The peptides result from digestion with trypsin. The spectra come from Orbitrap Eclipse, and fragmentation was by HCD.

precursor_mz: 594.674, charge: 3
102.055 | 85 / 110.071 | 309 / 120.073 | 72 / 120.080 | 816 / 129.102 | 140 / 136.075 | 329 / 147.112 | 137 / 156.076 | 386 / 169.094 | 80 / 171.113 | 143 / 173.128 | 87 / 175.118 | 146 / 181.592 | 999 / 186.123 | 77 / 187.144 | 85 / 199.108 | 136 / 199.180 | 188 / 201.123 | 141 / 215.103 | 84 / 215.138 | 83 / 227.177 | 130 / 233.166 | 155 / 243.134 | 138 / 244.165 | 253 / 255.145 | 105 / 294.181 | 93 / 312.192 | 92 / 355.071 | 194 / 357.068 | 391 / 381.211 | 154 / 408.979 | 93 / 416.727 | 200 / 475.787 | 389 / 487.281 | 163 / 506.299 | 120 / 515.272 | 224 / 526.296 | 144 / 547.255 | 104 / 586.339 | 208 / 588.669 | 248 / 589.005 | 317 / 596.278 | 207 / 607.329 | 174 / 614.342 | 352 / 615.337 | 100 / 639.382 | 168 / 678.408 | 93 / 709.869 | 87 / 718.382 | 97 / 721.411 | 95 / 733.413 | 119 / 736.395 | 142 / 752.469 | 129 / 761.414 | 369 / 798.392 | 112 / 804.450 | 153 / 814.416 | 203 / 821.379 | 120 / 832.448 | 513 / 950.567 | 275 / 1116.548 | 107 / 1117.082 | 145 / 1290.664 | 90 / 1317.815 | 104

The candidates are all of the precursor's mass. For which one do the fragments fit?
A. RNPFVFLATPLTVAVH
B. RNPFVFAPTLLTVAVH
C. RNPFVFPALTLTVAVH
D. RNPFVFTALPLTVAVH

Choose B, RNPFVFAPTLLTVAVH.

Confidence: high, 99%
Annotation: 110.071 = imm H | 120.080 = imm F | 156.076 = y(1) | 171.113 = internal VA | 173.128 = internal TV-CO | 187.144 = internal TL-CO | 199.108 = internal PT | 199.180 = internal LL-CO | 201.123 = internal TV | 215.138 = internal TL | 227.177 = internal LL | 255.145 = y(2) | 294.181 = internal PTL-H2O | 312.192 = internal PTL | 381.211 = b(6)++ | 416.727 = b(7)++ | 475.787 = y(9)++ | 487.281 = a(4) | 515.272 = b(4) | 526.296 = y(5) | 588.669 = p-H2O+++ | 589.005 = p-H2O+++ isotope | 614.342 = b(5) | 639.382 = y(6) | 733.413 = a(6) | 752.469 = y(7) | 761.414 = b(6) | 804.450 = y(15)-H2O++ | 832.448 = b(7) | 950.567 = y(9)